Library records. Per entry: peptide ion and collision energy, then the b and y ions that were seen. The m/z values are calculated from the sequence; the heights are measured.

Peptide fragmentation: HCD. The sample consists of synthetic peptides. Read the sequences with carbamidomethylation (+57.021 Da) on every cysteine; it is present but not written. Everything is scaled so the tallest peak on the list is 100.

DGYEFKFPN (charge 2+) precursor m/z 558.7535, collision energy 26
133.061 6 y1
173.056 8 b2
230.114 92 y2
336.119 38 b3
377.182 33 y3
465.162 19 b4
472.729 19 y7^2
492.727 2 b8^2
505.277 34 y4
612.230 11 b5
652.345 100 y5
740.325 8 b6
781.388 83 y6
887.393 51 b7
944.451 5 y7

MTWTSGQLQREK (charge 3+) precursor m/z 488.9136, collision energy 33
147.113 12 y1
233.095 29 b2
276.155 3 y2
337.203 2 y5^2
401.233 3 y6^2
429.743 16 y7^2
432.257 15 y3
473.259 46 y8^2
523.783 100 y9^2
560.315 23 y4
595.293 1 b10^2
616.823 73 y10^2
667.347 48 y11^2
673.399 25 y5
801.458 7 y6
858.479 24 y7
945.511 46 y8
1046.559 43 y9

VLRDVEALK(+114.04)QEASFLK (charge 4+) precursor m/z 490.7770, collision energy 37
147.113 58 y1
213.160 6 b2
242.648 26 b4^2
260.197 49 y2
283.171 1 y5^2
292.182 2 b5^2
356.703 8 b6^2
369.261 7 b3
392.222 5 b7^2
407.265 27 y3
484.288 100 b4
494.297 62 y4
532.790 19 y8^2
565.334 57 y5
569.833 2 b9^2
583.356 59 b5
589.332 8 y9^2
624.851 3 y10^2
689.372 3 y11^2
694.377 55 y6
698.383 2 b11^2
712.399 66 b6
777.418 2 b13^2
783.436 50 b7
822.436 43 y7
896.520 26 b8
1064.573 9 y8
1138.658 2 b9